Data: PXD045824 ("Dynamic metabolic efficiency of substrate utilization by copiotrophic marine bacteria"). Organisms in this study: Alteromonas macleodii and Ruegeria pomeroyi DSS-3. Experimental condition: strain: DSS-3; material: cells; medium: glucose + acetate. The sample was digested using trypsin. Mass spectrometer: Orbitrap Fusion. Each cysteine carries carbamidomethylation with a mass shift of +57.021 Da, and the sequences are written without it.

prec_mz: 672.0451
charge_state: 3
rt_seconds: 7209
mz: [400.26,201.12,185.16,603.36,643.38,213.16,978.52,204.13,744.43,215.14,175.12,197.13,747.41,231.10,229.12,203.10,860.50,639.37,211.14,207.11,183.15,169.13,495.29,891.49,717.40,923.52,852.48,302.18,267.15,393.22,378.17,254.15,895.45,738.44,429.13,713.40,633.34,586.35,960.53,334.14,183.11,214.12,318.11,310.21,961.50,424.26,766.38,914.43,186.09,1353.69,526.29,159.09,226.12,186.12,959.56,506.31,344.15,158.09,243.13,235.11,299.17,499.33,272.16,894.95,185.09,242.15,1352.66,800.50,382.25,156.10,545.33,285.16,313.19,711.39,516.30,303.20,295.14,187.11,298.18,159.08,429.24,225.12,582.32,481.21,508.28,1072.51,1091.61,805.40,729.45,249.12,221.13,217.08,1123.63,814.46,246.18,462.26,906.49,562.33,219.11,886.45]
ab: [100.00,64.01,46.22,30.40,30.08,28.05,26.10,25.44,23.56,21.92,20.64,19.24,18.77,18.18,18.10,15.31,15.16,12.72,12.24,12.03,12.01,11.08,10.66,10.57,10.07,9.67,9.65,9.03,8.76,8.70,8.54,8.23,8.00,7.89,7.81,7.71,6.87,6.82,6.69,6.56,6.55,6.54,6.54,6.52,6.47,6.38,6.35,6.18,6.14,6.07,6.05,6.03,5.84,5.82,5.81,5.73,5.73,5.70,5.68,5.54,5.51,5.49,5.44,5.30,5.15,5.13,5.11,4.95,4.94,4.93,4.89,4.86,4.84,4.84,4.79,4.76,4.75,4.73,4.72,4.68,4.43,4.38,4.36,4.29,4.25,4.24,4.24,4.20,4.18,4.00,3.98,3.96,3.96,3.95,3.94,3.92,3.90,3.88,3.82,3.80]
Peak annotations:
m/z 400.26: y4
m/z 185.16: a2
m/z 643.38: y7
m/z 213.16: b2
m/z 978.52: y10
m/z 204.13: y2
m/z 744.43: y8
m/z 639.37: b6
m/z 495.29: int. PLVNA
m/z 891.49: y9
m/z 923.52: b9
m/z 852.48: b8
m/z 254.15: int. PVG
m/z 738.44: b7
m/z 586.35: y6
m/z 310.21: int. PLV
m/z 961.50: y10-NH3
m/z 424.26: int. PLVN
m/z 526.29: b5
m/z 186.12: y2-H2O
m/z 299.17: int. NAI
m/z 499.33: y5
m/z 272.16: int. AIS
m/z 285.16: int. VNA
m/z 313.19: y7-H2O++
m/z 303.20: y3
m/z 187.11: y2-NH3
m/z 298.18: int. SPL
m/z 429.24: b4
m/z 508.28: b5-H2O
m/z 1091.61: y11
m/z 1123.63: b11
m/z 906.49: b9-NH3
Proposed peptide: LVESPLVNAISFTGSVPVGK [very high]
Modified residues: none | Theoretical neutral mass: 2013.1146 Da | Error: -0.6 ppm | Intensity explained: 43% | Bond coverage: 16 of 19 | Organism: Ruegeria pomeroyi | Neutral mass: 2013.113 Da | Stretches of unproven order: L1-V2, E3-S4, G19-K20